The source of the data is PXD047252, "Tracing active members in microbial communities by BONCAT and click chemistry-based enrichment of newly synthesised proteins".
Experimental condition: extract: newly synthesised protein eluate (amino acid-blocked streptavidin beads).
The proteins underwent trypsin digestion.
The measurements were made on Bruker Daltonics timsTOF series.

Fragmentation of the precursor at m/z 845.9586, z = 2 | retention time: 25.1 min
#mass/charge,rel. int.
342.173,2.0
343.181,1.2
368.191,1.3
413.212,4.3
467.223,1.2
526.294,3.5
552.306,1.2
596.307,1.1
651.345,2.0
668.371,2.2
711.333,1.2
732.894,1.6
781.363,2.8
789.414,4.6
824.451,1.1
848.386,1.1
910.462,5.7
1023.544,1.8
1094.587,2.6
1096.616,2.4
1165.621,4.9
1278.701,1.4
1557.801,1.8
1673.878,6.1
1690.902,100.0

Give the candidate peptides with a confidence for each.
{"LNNALAAIKADGTYQK": "99%"}

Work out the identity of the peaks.
1690.902	precursor
910.462	y8
1165.621	y11
789.414	y15++
413.212	b4
526.294	b5
1094.587	y10
668.371	b7
342.173	b3
651.345	b7-NH3
1023.544	y9
1278.701	y12
711.333	y6
596.307	y5

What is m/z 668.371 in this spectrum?
The peak at m/z 668.371 is b7: the first 7 residues (LNNALAA), charge 1+.